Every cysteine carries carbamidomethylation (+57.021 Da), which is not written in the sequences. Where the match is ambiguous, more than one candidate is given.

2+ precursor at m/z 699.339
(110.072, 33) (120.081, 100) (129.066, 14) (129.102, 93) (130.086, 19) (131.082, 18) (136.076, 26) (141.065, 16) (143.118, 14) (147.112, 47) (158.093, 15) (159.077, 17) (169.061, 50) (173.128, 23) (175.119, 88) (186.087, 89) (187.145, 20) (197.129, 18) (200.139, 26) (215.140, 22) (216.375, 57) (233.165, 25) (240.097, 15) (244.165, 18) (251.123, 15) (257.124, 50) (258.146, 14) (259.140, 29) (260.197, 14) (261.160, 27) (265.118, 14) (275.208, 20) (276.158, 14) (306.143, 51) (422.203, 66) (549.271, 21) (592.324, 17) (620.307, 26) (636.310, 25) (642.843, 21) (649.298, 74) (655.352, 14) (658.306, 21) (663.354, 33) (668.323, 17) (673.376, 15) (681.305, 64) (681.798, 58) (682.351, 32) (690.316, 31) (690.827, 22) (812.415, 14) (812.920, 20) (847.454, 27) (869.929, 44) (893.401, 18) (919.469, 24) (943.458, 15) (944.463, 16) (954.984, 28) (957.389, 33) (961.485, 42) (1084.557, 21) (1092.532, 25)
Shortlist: {"SAFMNSLNKEEK": "99%"}
Modifications: none; Calculated mass: 1396.6657 Da; Intensity explained: 27%; Bond coverage: 6 of 11; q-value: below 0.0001; Protein's organism: Mus musculus; Stretches of unproven order: S1-A2, S6-E10
Annotated peaks:
F immonium: 120.08
y1-H2O: 129.10
y1-NH3: 130.09
a2: 131.08
b2-H2O: 141.07
y1: 147.11
b2: 159.08
y2-H2O: 258.15
y2: 276.16
b3: 306.14
y10++: 620.31
precursor-NH3++: 690.83
y7: 847.45
y8-NH3: 944.46
y8: 961.49
y9: 1092.53

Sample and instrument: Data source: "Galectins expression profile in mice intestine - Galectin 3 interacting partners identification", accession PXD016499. Species of origin: Mus musculus. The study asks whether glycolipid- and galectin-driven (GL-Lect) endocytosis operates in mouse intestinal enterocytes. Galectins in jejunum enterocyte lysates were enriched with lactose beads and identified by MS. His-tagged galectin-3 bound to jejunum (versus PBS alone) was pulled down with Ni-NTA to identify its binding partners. Digestion protease: trypsin. Fragmentation = HCD.